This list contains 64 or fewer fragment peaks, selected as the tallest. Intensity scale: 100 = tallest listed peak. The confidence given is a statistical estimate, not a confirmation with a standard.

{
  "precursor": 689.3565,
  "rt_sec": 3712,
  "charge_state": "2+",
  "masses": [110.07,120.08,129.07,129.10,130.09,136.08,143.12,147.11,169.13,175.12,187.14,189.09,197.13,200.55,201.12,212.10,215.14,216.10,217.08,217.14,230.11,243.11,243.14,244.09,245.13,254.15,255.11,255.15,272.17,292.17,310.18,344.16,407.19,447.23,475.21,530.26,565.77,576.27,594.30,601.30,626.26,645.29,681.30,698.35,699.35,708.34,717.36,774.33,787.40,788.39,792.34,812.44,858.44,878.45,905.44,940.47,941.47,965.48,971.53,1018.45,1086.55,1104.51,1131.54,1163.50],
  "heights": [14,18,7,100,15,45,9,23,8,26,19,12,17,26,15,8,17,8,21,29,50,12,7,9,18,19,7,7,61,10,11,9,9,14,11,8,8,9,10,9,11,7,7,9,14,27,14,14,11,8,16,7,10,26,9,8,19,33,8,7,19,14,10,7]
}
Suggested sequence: YKDLASVAGYYK
Estimated confidence: almost certain, 99%
Not ruled out: none
Mods: none; Molecular formula: C65H96N14O19; Calculated monoisotopic mass: 1376.6976 Da; Share of listed intensity explained: 26%; Bonds covered: 8 of 11; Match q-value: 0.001; Protein match: Uncharacterized protein (GEV33_011891, A0A8J6HBA9); Taxon: Tenebrio molitor; Observed mass: 1376.698 Da; Order not shown by the fragments: Y1-K2, S6-V7, G9-Y10
Annotation:
129.10	y1-H2O
136.08	Imm-Y
147.11	y1
1086.55	y10
130.09	y1-NH3
310.18	y2
787.40	y7
292.17	b2
858.44	y8
601.30	y5
407.19	b3
530.26	y4
971.53	y9

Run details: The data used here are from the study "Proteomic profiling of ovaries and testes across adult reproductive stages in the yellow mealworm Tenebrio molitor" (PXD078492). The biological source of the sample is Tenebrio molitor. Recorded for this sample: material: ovary; time: 1 days post-eclosion. Proteolysis was carried out with trypsin. Instrument: Q Exactive HF (fragmentation by HCD).